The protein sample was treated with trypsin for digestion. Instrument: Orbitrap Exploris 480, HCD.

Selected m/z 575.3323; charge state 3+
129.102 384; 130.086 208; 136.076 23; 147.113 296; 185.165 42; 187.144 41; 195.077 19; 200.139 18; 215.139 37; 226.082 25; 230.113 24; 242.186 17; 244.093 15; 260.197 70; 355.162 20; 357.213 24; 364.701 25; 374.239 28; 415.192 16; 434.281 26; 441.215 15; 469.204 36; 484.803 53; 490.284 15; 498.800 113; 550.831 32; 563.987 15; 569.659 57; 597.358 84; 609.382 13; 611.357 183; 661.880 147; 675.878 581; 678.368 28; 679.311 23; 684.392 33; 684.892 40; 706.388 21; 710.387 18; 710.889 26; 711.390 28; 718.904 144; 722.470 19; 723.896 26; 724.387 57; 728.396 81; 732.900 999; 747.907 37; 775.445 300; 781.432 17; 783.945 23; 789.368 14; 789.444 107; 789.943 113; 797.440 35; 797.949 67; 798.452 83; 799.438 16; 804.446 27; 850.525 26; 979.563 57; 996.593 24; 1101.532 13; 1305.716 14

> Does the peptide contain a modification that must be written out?
Modifications to report: none.

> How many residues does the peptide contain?
The peptide is 15 residues long.

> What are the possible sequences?
* VIRTRLQEPGAENIK	99%

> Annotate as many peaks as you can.
129.102  y1-H2O
130.086  y1-NH3
147.113  y1
185.165  a2
226.082  internal-EN-H2O
242.186  y2-H2O
244.093  internal-EN
260.197  y2
355.162  internal-QEP
357.213  y3-NH3
364.701  y7^2+
374.239  y3
434.281  b7^2+
469.204  internal-PGAEN
490.284  b8-NH3^2+
498.800  b8^2+
569.659  parent-NH3^3+
609.382  b5-NH3
611.357  b11^2+
675.878  b12^2+
678.368  y12^2+
710.387  y7-H2O
722.470  b6-NH3
723.896  b13-H2O^2+
724.387  b13-NH3^2+
728.396  y7
732.900  b13^2+
747.907  y13-NH3^2+
789.444  b14^2+
789.943  b14^2+ isotope
804.446  y14-NH3^2+
850.525  b7-NH3
979.563  b8-NH3
996.593  b8